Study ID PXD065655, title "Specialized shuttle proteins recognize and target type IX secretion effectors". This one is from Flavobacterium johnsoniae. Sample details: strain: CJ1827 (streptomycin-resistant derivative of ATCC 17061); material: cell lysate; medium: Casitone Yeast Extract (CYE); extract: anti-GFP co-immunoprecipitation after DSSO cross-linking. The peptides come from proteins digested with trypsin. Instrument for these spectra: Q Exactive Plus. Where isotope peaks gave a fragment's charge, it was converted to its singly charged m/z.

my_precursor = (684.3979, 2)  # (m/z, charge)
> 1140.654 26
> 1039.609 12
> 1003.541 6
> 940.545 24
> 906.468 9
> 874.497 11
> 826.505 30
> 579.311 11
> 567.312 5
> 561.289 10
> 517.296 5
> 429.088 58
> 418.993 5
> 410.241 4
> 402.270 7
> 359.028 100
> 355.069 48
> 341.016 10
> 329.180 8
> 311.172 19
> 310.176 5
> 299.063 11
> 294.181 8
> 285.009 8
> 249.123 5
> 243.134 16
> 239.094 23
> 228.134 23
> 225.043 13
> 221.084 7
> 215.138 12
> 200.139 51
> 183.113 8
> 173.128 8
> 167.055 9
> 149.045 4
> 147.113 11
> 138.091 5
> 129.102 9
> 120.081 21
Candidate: NITVNPLVDAALK (secure)
Monoisotopic mass: 1366.7820 Da
Mass error: -0.6 ppm
Matched intensity: 35%
Cleavages seen: 7 of 12
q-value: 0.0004
From protein: AsmA-like C-terminal region (SAMN05444388_101196, A0A1M5G061)
Taxon: Flavobacterium johnsoniae
Measured neutral mass: 1366.781 Da
Residues whose order the peaks leave open: N1-I2, P6-V8, A10-L12
Assignments: 129.102 = y1-H2O, 147.113 = y1, 200.139 = a2, 228.134 = b2, 311.172 = b3-H2O, 329.180 = b3, 402.270 = y4, 410.241 = b4-H2O, 517.296 = y5, 567.312 = int PLVDAA, 826.505 = y8, 940.545 = y9, 1039.609 = y10, 1140.654 = y11